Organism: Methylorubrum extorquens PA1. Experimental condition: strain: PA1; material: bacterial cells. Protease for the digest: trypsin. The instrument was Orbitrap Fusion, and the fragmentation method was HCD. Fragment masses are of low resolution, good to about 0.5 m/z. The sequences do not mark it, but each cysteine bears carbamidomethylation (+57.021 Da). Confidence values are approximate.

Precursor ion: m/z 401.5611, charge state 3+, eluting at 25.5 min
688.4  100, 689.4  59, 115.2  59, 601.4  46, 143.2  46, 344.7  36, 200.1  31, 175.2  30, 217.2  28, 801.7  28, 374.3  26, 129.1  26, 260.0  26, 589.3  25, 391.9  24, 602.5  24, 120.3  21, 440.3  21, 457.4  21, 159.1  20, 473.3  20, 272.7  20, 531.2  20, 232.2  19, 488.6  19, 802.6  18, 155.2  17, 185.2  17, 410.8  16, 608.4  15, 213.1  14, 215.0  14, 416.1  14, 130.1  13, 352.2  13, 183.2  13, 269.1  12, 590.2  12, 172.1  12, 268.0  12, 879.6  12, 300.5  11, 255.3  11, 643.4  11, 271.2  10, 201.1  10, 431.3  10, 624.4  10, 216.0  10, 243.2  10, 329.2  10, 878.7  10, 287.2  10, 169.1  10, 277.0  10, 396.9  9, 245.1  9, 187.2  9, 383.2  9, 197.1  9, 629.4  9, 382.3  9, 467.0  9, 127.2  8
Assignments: 175.2 [y1], 374.3 [y3], 473.3 [y4], 601.4 [y6], 688.4 [y7], 344.7 [y7 2+], 467.0 [y9 2+], 143.2 [b2], 200.1 [b3], 271.2 [b4], 115.2 [a2], 172.1 [a3], 243.2 [a4], 602.5 [y6 M+1], 689.4 [y7 M+1]
Peptide candidates: {"AAGAMLSGAVAKR": 0.99}
Mods: none; Molecular formula: C50H91N17O15S; Error: +1.1 ppm; Backbone bonds with an ion: 8 of 12; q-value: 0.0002; Neutral mass: 1201.661 Da; Order taken from the database: M5-L6, G8-A9, A11-K12